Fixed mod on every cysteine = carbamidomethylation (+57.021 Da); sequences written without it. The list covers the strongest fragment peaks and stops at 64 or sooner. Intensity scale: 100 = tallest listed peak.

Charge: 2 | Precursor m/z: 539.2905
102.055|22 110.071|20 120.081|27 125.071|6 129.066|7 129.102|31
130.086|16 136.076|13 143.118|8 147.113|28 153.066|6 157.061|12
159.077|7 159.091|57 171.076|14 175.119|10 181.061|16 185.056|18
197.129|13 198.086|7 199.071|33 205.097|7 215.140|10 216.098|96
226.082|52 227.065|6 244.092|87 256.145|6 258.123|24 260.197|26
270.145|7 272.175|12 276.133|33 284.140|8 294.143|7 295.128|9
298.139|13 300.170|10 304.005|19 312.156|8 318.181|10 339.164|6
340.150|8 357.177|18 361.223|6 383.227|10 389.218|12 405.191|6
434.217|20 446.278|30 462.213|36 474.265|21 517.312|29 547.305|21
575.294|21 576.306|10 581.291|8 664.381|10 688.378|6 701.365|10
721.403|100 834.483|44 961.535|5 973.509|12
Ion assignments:
imm. E	102.055
imm. F	120.081
y1-H2O	129.102
y1-NH3	130.086
y1	147.113
imm. W	159.091
int GF	205.097
a2	216.098
b2-H2O	226.082
b2-NH3	227.065
b2	244.092
int AW	258.123
y2	260.197
int WI-CO	272.175
int GFA	276.133
int WI	300.170
int IGF	318.181
b3-H2O	339.164
b3-NH3	340.150
b3	357.177
int IGFA	389.218
int FAW	405.191
y3	446.278
int GFAW	462.213
y4	517.312
y5	664.381
y6	721.403
y7	834.483
Call: NEIGFAWIK
P(correct): 99%
Molecular formula: C52H76N12O13
Calculated monoisotopic mass: 1076.5655 Da
Share of listed intensity explained: 66%
Bond coverage: 7 of 8
Protein's organism: Helicobacter cinaedi
Measured neutral mass: 1076.566 Da

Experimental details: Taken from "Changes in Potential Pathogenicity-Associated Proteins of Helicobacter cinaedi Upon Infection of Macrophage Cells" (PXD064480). Organism(s): Helicobacter cinaedi CCUG 18818 = ATCC BAA-847. Sample details: strain: ATCC BAA-847. Digestion was done with trypsin. Data acquired on Q Exactive HF.